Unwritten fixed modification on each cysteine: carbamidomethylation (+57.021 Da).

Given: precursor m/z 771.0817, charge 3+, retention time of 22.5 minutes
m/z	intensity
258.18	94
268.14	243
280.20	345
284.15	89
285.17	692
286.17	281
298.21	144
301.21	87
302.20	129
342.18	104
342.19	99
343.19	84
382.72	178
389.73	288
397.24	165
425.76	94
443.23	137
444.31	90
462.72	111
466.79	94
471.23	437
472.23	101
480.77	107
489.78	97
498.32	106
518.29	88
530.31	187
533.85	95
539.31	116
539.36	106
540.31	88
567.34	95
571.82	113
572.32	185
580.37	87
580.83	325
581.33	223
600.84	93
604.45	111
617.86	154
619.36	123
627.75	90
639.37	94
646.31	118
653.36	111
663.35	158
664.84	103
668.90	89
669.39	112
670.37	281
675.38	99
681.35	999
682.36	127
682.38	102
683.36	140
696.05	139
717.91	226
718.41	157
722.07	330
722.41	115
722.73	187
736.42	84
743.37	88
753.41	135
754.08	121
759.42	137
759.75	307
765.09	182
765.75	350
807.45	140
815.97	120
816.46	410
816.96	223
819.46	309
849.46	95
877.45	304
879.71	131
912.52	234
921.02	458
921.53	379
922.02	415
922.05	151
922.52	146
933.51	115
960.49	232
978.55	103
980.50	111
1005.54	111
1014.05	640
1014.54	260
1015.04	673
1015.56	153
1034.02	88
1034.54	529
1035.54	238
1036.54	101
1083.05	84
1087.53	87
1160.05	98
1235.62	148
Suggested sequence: FHGEPIPVTVTVTNNTEKTVK (prob. 0.99)
PTMs: none | Formula: C103H167N27O33 | Protein match: S-arrestin (SAG, P10523) | Observed mass: 2310.223 Da | Order not shown by the fragments: P5-I6, N15-T16, E17-K21
Assignments:
  285.17 b2
  342.18 b3
  389.73 b7 2+
  443.23 a4
  471.23 b4
  472.23 b4 M+1
  489.78 b9 2+
  539.31 b10 2+
  567.34 y10 2+
  580.83 b11-H2O 2+
  604.45 y5
  617.86 y11 2+
  639.37 b12 2+
  653.36 a6
  663.35 b6-H2O
  681.35 b6
  682.36 b6 M+1
  717.91 y13 2+
  722.07 y20 3+
  815.97 y15 2+
  819.46 y7
  877.45 b8
  921.02 y17 2+
  933.51 y8
  960.49 b9-H2O
  978.55 b9
  1014.05 y19 2+
  1034.54 y9
  1035.54 y9 M+1
  1083.05 b20 2+ or y20 2+

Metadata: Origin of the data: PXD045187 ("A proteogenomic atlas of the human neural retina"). The sample comes from Homo sapiens. Recorded for this sample: material: neural retina; clinical group: healthy (no visual impairment). Proteolytic enzyme: chymotrypsin. What were the spectra measured on? timsTOF Pro 2. The fragment scans are low resolution (about ±0.5 m/z).